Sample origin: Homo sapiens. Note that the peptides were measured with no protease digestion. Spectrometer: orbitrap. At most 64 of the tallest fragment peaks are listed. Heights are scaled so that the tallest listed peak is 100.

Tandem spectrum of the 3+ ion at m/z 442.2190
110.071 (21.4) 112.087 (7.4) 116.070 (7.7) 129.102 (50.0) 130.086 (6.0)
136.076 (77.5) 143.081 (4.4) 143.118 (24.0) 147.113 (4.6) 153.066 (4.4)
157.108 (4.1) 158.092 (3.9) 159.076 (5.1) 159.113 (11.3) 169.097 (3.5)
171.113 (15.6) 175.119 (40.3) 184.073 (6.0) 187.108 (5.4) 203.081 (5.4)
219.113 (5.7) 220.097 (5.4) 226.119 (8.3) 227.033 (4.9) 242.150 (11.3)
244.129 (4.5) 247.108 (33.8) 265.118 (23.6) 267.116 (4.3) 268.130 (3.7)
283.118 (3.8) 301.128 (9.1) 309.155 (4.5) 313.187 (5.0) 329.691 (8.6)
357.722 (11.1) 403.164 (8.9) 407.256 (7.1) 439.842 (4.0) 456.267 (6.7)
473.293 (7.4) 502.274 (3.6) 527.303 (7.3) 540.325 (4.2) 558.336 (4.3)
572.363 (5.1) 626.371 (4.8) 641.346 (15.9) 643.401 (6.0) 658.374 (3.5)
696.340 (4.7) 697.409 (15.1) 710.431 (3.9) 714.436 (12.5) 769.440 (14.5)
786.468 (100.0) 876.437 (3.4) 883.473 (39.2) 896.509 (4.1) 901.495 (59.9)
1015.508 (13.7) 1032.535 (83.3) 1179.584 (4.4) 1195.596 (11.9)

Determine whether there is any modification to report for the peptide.
Modifications to report: none.

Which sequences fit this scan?
  EYMDKNNVRR [99%]

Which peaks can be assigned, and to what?
175.119 [y1+ +R], 658.374 [y5+], 329.691 [y5++], 786.468 [y6+ +K], 901.495 [y7+ +D], 1032.535 [y8+ +M], 1195.596 [y9+ +Y], 157.108 [y1-H2O+], 158.092 [y1-NH3+], 527.303 [y4-NH3+], 641.346 [y5-NH3+], 769.440 [y6-NH3+], 1015.508 [y8-NH3+], 265.118 [a2+], 244.129 [internal DK], 112.087 [immonium R-NH3], 136.076 [immonium Y]